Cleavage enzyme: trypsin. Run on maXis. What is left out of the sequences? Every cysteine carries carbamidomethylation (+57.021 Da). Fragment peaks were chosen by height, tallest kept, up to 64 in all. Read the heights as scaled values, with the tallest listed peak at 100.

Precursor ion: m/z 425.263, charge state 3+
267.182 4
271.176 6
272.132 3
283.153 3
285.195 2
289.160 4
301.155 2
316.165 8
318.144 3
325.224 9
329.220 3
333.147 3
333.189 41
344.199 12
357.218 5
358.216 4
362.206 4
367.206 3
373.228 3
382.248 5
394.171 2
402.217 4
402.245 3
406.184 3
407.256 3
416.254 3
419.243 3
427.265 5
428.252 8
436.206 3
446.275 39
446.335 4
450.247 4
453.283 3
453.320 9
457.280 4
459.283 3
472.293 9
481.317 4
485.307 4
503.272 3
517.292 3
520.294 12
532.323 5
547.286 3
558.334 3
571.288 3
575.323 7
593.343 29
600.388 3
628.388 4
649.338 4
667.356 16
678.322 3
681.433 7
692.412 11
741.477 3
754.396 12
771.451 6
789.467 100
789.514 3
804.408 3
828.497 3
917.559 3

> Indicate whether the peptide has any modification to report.
Negative.

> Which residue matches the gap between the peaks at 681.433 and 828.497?
A difference of 147.064 is observed; it matches phenylalanine (F), residue mass 147.068.

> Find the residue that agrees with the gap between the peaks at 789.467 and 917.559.
The separation is 128.092, consistent with lysine (K) at residue mass 128.095.

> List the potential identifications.
SIGVKPVFLTGR, almost certain

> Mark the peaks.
[(285.20, "GVK internal"), (316.17, "y3-NH3"), (325.22, "VKP internal"), (329.22, "a4"), (333.19, "y3"), (344.20, "PVF internal"), (357.22, "b4"), (362.21, "FLT internal"), (382.25, "GVKP internal"), (446.28, "y4"), (457.28, "PVFL internal"), (459.28, "y8^2"), (472.29, "KPVF internal"), (485.31, "b5"), (558.33, "PVFLT internal"), (593.34, "y5"), (681.43, "b7"), (692.41, "y6"), (771.45, "y7-H2O"), (789.47, "y7"), (828.50, "b8"), (917.56, "y8")]

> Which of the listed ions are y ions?
y3, y4, y5, y6, y7 and y8.

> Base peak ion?
The annotation at m/z 789.467 is y7, which stands for the last 7 residues (PVFLTGR), charge 1+.

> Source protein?
Stem 28 kDa glycoprotein (LOC123449954, A0A8I6YBA2), residues 180 to 191.

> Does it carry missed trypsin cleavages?
No missed sites.